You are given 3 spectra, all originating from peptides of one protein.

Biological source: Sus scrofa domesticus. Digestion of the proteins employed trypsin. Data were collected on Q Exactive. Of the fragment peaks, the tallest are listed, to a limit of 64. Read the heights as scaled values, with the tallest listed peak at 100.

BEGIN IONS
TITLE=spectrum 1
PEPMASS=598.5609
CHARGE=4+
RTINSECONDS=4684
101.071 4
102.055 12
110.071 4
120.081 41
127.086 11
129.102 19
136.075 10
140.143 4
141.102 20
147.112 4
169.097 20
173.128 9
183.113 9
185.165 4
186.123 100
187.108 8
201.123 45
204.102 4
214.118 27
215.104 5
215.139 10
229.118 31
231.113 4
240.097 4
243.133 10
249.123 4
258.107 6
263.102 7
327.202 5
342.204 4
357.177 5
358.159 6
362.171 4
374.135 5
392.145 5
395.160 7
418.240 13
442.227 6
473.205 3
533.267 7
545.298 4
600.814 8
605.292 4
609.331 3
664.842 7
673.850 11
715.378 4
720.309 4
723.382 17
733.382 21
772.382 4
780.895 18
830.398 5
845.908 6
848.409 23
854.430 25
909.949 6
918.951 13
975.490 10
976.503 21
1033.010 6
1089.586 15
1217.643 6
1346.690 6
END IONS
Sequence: NVLDLEFDVEQLKDSIDRDK
Estimated probability: 90%
Ions assigned:
immonium Q 101.071
immonium E 102.055
immonium F 120.081
y1-H2O+ 129.102
y1+ 147.112
internal SI-CO 173.128
internal SI-H2O 183.113
a2+ 186.123
internal DV-CO 187.108
internal SI 201.123
b2+ 214.118
internal DV 215.104
internal LE-CO 215.139
internal LD 229.118
internal EQ-H2O 240.097
internal LE 243.133
internal EQ 258.107
internal FD 263.102
b3+ 327.202
internal LDL 342.204
internal VEQ 357.177
internal DLE 358.159
internal FDV 362.171
internal EFD-H2O 374.135
internal EFD 392.145
y3+ 418.240
b4+ 442.227
y4+ 533.267
y9++ 545.298
y10-NH3++ 600.814
y10++ 609.331
y11-H2O++ 664.842
y11++ 673.850
y6-H2O+ 715.378
y12++ 723.382
y6+ 733.382
y13-NH3++ 772.382
y13++ 780.895
y7-H2O+ 830.398
y14-NH3++ 845.908
y7+ 848.409
y14++ 854.430
y15-H2O++ 909.949
y15++ 918.951
y16++ 975.490
y8+ 976.503
y17++ 1033.010
y9+ 1089.586
y10+ 1217.643
y11+ 1346.690

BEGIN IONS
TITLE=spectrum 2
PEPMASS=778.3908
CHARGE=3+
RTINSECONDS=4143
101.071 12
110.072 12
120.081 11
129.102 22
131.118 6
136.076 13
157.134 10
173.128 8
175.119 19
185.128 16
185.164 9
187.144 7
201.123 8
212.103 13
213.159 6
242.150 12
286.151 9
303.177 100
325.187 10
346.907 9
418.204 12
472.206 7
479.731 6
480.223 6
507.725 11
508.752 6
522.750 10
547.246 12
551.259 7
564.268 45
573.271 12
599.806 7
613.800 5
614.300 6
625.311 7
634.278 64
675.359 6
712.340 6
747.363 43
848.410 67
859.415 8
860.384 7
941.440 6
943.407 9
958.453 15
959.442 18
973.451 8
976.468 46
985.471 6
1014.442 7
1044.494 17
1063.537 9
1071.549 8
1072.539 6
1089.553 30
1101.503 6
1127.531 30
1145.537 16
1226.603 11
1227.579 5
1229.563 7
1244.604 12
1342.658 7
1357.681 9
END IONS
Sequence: IAVM(ox)GHSFGGATVLQTLSEDQR
Estimated probability: 99%
Ions assigned:
immonium Q 101.071
immonium H 110.072
immonium F 120.081
a2+ 157.134
internal TV-CO 173.128
y1+ 175.119
b2+ 185.128
internal VL-CO 185.164
internal TV 201.123
internal VL 213.159
internal LQ 242.150
y2-NH3+ 286.151
y2+ 303.177
y3+ 418.204
y8-H2O++ 479.731
y8-NH3++ 480.223
b11++ 522.750
y4+ 547.246
b12-H2O++ 564.268
b12++ 573.271
b13-H2O++ 613.800
b13-H2O++ iso1 614.300
b6+ 625.311
y5+ 634.278
b7+ 712.340
y6+ 747.363
y7+ 848.410
b8+ 859.415
y8-H2O+ 958.453
y8-NH3+ 959.442
b10+ 973.451
y8+ 976.468
b11+ 1044.494
y9-H2O+ 1071.549
y9+ 1089.553
b12-H2O+ 1127.531
b12+ 1145.537
b13-H2O+ 1226.603
b13+ 1244.604
b14+ 1357.681

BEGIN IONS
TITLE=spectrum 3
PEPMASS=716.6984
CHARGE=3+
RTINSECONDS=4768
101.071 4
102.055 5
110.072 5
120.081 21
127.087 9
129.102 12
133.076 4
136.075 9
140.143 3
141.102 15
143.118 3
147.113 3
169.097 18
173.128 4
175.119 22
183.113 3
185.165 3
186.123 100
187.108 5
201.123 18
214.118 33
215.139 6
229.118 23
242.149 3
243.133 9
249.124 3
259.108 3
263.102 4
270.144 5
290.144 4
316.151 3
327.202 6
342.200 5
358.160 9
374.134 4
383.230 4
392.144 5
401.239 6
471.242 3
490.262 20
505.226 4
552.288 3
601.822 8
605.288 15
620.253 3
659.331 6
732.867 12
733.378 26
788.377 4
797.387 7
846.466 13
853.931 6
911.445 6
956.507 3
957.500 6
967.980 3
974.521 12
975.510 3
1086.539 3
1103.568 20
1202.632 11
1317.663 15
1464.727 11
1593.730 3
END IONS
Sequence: NVLDLEFDVEQLKDSIDR
Estimated probability: 99%
Ions assigned:
immonium Q 101.071
immonium E 102.055
immonium F 120.081
internal SI-CO 173.128
y1+ 175.119
internal SI-H2O 183.113
a2+ 186.123
internal SI 201.123
b2+ 214.118
internal LE-CO 215.139
internal LD 229.118
internal QL 242.149
internal LE 243.133
internal FD 263.102
y2+ 290.144
internal DSI 316.151
b3+ 327.202
internal LDL 342.200
internal DLE 358.160
internal EFD-H2O 374.134
internal EFD 392.144
internal LDLE 471.242
y4+ 490.262
internal DLEF 505.226
y9++ 552.288
y10++ 601.822
y5+ 605.288
y11++ 659.331
y12++ 732.867
y6+ 733.378
y13-H2O++ 788.377
y13++ 797.387
y7+ 846.466
y14++ 853.931
y15++ 911.445
y8-H2O+ 956.507
y8-NH3+ 957.500
y16++ 967.980
y8+ 974.521
y9-NH3+ 1086.539
y9+ 1103.568
y10+ 1202.632
y11+ 1317.663
y12+ 1464.727

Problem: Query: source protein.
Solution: Platelet-activating factor acetylhydrolase (PLA2G7, A0A0B8RVL5).

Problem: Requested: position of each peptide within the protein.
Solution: NVLDLEFDVEQLKDSIDR (248-265), NVLDLEFDVEQLKDSIDRDK (248-267), IAVMGHSFGGATVLQTLSEDQR (268-289).

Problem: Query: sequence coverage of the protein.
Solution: Coverage 10% (42/436 residues).